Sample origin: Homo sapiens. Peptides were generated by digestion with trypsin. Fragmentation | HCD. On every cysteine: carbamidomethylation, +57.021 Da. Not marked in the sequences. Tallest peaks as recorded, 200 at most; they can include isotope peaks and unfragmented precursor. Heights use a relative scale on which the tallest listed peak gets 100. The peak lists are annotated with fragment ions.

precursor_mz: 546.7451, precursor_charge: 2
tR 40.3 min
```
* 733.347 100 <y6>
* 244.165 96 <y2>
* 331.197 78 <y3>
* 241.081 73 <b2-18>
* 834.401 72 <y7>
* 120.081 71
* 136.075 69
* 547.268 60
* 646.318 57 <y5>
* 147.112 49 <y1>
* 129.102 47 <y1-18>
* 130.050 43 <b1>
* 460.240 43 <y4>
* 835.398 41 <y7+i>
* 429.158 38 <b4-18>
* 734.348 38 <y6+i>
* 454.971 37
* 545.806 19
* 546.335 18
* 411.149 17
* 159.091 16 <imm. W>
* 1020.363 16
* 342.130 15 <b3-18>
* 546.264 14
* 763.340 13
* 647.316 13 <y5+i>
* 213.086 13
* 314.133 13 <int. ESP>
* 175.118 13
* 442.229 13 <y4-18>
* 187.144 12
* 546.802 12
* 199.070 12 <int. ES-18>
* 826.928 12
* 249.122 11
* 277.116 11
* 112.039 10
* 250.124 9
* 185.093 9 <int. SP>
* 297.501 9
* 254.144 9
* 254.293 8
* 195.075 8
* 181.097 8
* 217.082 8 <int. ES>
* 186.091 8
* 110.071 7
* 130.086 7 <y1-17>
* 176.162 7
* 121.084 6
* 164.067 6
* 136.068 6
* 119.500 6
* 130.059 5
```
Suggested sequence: [Acetyl]-SETSWESPK
Est. probability: 0.99
Modifications: acetylation on the N-terminus
Chemical formula: C47H69N11O19
Calculated monoisotopic mass: 1091.4771 Da
Mass error: -1.3 ppm
Matched intensity: 62%
From protein: Protein LYRIC (MTDH, Q86UE4)
Location: 562-570
Species: Homo sapiens
Precursor neutral mass: 1091.476 Da